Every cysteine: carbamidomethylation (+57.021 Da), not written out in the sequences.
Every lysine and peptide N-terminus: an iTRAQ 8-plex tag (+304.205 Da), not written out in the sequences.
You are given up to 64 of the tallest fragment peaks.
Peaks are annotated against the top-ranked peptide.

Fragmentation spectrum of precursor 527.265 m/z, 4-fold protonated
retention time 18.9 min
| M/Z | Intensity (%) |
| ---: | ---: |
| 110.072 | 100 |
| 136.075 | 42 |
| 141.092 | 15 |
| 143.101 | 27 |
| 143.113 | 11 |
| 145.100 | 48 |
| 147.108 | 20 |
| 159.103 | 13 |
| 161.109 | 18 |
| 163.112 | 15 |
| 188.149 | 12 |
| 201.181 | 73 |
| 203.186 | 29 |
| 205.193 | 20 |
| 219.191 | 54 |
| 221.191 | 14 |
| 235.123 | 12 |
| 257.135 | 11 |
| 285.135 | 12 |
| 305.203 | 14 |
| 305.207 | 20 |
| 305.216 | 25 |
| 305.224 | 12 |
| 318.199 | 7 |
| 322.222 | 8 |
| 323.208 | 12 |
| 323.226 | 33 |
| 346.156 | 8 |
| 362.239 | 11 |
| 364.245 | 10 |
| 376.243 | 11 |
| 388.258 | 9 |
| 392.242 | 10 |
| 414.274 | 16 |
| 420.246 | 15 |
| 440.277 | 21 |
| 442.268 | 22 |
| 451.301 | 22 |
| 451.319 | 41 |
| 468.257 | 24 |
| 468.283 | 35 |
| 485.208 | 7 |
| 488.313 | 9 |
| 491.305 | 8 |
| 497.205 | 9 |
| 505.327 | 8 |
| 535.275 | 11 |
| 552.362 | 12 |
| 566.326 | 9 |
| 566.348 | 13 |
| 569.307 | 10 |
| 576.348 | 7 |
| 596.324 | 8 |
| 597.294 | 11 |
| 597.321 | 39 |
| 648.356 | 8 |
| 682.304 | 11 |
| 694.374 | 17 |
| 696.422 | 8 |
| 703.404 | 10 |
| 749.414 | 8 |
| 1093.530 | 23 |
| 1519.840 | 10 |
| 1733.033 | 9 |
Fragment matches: 110.072 [Imm-H], 136.075 [Imm-Y], 305.216 [tag ion], 451.319 [y1], 468.283 [b1], 566.348 [y2], 597.321 [b2], 694.374 [b3], 703.404 [y3], 1093.530 [b6]
Ranked matches:
  YEPHFDYFHDK, secure, 99%
Modifications: only the fixed ones
Calculated mass: 2105.0468 Da
Cleavages seen: 7 of 10
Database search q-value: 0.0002
Neutral mass: 2105.031 Da

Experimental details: This sample is of Arachis hypogaea origin. Enzyme: trypsin. Instrument used: TripleTOF 5600.